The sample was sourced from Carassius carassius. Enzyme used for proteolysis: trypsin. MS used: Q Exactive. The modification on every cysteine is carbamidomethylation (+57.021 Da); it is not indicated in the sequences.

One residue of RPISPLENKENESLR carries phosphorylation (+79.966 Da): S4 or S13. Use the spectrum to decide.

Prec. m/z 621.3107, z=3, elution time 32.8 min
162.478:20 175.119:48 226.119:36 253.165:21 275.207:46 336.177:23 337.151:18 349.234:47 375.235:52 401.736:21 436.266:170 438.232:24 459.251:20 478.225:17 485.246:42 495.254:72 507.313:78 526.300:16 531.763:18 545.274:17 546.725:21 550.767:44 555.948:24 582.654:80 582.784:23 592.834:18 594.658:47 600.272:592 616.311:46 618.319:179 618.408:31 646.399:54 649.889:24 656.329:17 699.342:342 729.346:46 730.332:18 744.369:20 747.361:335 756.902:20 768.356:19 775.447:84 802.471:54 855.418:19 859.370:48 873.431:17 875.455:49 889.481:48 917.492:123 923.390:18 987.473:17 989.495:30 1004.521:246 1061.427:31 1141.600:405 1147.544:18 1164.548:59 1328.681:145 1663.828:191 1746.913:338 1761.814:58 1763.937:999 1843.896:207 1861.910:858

There is a fit between y5+ at 618.319, y6+ at 747.361 and y11+ at 1328.681 and S4, and none between y5+ at 618.319, y6+ at 747.361 and y11+ at 1328.681 and S13. The site is S4: RPIS(ph)PLENKENESLR.

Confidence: confident
Ions assigned: 1861.91 [precursor+]; 747.36 [y6+]; 618.32 [y5+]; 436.27 [b4-H3PO4+]; 1328.68 [y11+]; 775.45 [b7-H3PO4+]; 495.25 [y8++]; 646.40 [b6-H3PO4+]; 375.24 [y3+]; 875.46 [y7+]; 175.12 [y1+]; 889.48 [b8-H3PO4+]; 349.23 [b3-H2O+]; 616.31 [y10++]; 729.35 [y6-H2O+]; 550.77 [y9-H2O++]; 989.50 [y8+]; 438.23 [y7++]; 744.37 [b6+]; 855.42 [b7-H2O+]; 730.33 [y6-NH3+]; 987.47 [b8+]; 873.43 [b7+]; 656.33 [y11-NH3++]